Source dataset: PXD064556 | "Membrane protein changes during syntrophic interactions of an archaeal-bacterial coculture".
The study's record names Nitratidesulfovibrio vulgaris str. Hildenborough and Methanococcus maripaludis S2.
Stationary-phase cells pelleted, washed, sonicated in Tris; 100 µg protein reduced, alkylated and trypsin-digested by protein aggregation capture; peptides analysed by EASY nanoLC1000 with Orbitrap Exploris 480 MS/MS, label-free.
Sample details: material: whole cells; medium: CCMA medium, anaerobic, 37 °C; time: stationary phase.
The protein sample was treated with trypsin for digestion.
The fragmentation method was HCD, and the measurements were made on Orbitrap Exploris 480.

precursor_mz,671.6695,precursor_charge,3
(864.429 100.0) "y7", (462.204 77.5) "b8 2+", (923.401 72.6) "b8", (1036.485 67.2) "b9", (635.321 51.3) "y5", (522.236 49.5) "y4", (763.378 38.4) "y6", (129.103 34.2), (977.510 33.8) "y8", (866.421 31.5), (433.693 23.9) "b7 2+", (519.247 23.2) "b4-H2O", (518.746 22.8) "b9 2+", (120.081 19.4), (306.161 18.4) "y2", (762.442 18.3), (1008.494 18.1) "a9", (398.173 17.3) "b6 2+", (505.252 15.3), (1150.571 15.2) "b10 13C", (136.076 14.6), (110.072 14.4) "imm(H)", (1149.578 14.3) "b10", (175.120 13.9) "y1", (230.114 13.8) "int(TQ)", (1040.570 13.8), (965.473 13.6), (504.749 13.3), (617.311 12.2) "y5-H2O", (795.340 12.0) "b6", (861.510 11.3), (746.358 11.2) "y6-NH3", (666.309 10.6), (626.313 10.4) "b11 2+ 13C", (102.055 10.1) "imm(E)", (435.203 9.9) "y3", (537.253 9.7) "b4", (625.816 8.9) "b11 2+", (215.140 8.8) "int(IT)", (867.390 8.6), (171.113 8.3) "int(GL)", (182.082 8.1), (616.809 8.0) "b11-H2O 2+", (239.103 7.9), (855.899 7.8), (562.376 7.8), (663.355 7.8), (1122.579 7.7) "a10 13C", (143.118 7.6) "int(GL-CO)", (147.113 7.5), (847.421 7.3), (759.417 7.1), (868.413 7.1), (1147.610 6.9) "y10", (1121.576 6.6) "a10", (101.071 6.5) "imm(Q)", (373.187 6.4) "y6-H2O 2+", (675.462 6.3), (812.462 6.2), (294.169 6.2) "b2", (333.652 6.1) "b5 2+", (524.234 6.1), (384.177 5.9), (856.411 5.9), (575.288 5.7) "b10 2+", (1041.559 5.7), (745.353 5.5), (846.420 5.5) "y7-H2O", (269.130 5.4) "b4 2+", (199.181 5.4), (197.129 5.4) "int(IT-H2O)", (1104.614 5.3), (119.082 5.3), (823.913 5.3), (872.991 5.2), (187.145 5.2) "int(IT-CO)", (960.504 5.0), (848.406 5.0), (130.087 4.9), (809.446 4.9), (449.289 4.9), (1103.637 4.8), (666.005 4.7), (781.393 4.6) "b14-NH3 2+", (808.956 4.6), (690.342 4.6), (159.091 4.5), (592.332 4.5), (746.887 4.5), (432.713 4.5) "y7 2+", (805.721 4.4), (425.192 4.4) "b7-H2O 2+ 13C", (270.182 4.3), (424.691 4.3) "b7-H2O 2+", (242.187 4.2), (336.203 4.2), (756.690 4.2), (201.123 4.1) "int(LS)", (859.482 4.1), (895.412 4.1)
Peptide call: RHQDEEAGLITQLSEMR [secure, 99%]
Mods: none; Molecular formula: C82H137N27O30S; Calculated mass: 2011.9745 Da; Share of listed intensity explained: 68%; Cleavages seen: 14 of 16; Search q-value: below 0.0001; Protein's organism: Nitratidesulfovibrio vulgaris; Neutral mass: 2011.987 Da; Order taken from the database: R1-H2, Q3-D4
Probably co-isolated: VHVILINEDAGY/2 at m/z 671.86, with y1 182.082, y2 239.103, b3 336.203, b4 449.289, b5 562.376, b6 675.462, b10 1104.614